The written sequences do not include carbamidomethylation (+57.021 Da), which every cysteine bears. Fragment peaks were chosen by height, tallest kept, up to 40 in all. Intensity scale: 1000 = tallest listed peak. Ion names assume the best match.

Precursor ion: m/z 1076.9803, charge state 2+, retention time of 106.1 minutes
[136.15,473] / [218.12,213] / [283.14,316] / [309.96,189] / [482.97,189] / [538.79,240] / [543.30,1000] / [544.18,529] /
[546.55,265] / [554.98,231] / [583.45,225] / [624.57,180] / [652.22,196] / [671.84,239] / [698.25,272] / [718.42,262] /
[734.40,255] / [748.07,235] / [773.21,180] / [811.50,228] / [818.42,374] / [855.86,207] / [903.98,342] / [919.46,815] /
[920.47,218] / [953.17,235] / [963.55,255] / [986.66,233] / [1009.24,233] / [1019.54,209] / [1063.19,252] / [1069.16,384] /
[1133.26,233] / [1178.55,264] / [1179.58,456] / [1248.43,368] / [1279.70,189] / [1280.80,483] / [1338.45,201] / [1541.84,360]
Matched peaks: 218.12: y_2 +AK; 543.30: y_5 +PDL; 818.42: y_7 +FQ; 919.46: y_8 +T; 1178.55: y_10 +CV; 1279.70: y_11 +T; 1541.84: y_13 +DF; 986.66: y_17-H2O^2; 283.14: a_2; 920.47: y_8+i
Top candidate: YFDGEDFTCVTFQPDLAK
ID confidence: very high, 99%
Runners-up: none in contention
Calculated monoisotopic mass: 2151.9459 Da
Error: +0.1 ppm
Intensity explained: 33%
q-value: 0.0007
From protein: DNA topoisomerase 2 (top2b, Q1LUT2)
Protein's organism: Danio rerio
Observed mass: 2151.946 Da

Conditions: Sample origin: Danio rerio. Experimental condition: material: extracellular vesicles. Proteolytic enzyme: trypsin. The instrument in this experiment was LTQ Orbitrap; ions were fragmented by HCD. Fragment m/z values are accurate only to about 0.5.